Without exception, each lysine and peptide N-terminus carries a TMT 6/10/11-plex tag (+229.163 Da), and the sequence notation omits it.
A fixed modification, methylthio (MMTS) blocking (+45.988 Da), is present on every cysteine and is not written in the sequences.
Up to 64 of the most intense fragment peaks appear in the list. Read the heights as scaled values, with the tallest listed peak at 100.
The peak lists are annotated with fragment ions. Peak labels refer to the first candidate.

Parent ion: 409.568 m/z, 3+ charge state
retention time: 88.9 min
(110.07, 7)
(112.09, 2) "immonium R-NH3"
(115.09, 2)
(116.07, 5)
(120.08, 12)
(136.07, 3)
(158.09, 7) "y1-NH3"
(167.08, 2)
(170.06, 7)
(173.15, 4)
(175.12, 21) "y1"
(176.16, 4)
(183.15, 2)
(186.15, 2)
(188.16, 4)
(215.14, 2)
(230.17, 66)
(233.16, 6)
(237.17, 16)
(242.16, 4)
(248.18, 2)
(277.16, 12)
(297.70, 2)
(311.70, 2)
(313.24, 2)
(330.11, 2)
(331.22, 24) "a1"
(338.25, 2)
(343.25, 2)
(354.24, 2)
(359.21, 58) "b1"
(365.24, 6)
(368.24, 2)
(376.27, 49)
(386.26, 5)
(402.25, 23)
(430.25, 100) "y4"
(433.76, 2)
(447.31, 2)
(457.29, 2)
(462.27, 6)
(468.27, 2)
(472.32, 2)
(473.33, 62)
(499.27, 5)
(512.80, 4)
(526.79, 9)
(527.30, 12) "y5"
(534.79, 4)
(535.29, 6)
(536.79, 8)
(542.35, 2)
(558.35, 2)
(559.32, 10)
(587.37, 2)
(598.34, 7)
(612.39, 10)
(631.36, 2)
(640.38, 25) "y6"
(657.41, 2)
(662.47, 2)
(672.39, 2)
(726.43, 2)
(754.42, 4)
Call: ELDLPTGPR
Estimated confidence: 0.85
Competing matches: none close
Mods: only the fixed ones | Molecular formula: C51[13C]4H92N13[15N]O17 | Theoretical neutral mass: 1225.6869 Da | Explained intensity: 37% | Protein: Telomerase protein component 1 (Tep1, O08653) | Location: 165-173 | Organism: Rattus norvegicus

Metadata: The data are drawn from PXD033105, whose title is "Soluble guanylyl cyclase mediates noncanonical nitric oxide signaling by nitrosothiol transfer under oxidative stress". The study's record names Mus musculus and Rattus norvegicus. The digestion used trypsin. Instrument: Q Exactive HF.